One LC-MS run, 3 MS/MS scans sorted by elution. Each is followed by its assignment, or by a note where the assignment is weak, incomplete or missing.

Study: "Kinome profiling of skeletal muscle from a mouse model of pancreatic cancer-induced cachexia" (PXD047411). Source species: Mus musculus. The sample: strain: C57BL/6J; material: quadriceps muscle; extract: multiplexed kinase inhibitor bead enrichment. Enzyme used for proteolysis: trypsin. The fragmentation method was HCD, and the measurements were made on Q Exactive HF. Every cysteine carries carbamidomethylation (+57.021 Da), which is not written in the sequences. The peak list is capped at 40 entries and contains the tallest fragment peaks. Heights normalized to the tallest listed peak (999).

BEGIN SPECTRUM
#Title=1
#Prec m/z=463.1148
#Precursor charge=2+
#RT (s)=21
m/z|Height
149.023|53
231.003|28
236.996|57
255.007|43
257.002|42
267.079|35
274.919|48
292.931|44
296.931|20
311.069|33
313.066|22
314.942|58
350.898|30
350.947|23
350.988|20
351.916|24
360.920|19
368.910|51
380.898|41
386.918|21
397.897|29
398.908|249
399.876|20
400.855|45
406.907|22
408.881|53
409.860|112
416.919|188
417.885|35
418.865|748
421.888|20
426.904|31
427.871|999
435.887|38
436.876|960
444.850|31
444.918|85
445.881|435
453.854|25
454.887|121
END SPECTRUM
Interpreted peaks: no assignments
Peptide candidates: not identified

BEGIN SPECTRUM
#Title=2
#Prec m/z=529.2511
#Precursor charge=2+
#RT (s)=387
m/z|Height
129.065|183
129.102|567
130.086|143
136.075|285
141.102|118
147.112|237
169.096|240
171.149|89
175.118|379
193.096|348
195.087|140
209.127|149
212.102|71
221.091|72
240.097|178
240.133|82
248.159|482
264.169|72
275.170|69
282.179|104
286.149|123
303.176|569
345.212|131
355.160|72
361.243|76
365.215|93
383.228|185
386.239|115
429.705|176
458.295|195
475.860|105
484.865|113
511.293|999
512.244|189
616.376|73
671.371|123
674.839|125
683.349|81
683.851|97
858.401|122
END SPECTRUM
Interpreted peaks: no assignments
Peptide candidates: none found

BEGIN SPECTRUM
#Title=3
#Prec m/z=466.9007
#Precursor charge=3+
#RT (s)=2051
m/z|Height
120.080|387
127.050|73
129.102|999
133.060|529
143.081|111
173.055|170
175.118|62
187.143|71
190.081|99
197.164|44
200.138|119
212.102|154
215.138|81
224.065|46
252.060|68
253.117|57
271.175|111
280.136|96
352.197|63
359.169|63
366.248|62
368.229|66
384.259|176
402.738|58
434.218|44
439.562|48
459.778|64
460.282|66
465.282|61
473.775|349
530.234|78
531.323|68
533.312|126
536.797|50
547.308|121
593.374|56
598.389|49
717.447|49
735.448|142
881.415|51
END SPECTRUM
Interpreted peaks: no assignments
Peptide candidates: none found